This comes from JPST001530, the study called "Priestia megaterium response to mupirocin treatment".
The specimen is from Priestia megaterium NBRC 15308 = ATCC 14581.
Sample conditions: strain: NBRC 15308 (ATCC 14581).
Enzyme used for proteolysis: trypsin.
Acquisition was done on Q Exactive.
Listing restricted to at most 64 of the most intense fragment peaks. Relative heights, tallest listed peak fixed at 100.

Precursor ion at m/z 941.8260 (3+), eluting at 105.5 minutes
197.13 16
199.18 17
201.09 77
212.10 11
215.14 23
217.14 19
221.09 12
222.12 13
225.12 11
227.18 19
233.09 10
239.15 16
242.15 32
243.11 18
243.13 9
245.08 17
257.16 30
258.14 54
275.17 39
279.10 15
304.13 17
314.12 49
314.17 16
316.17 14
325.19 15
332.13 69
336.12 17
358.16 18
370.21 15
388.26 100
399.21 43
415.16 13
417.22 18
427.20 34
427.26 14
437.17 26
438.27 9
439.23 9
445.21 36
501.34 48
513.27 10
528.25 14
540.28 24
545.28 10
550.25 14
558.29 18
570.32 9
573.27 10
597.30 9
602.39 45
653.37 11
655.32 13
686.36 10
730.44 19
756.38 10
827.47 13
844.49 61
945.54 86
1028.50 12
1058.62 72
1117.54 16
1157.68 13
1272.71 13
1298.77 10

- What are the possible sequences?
  EAMILGAQTMALTGYDVLTNQTLLQK
How sure: confident
Close rivals: none

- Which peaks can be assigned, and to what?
  197.13,internal LT-H2O
199.18,internal IL-CO
201.09,b2
215.14,internal LT
221.09,internal GY
227.18,internal IL
233.09,internal TM
242.15,internal LQ
243.11,internal NQ
257.16,y2-H2O
258.14,y2-NH3
275.17,y2
279.10,internal YD
304.13,a3
314.12,b3-H2O
316.17,internal AMI
332.13,b3
336.12,internal GYD
370.21,internal LGAQ
388.26,y3
417.22,a4
427.20,b4-H2O
437.17,internal TGYD
445.21,b4
501.34,y4
540.28,b5-H2O
558.29,b5
597.30,b6-H2O
602.39,y5
686.36,b7
730.44,y6
827.47,y7-NH3
844.49,y7
945.54,y8
1028.50,b10-H2O
1058.62,y9
1117.54,b11
1157.68,y10
1272.71,y11

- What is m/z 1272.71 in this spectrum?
  You are looking at y11 at m/z 1272.71, which corresponds to the last 11 residues (DVLTNQTLLQK), charge 1+.

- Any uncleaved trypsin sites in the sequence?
  It has none.

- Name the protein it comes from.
  Peptidase M20 domain-containing protein 2 (BG04_2626, A0A0B6AKJ9), residues 354 to 379.

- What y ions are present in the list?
  y2, y3, y4, y5, y6, y7, y8, y9, y10 and y11.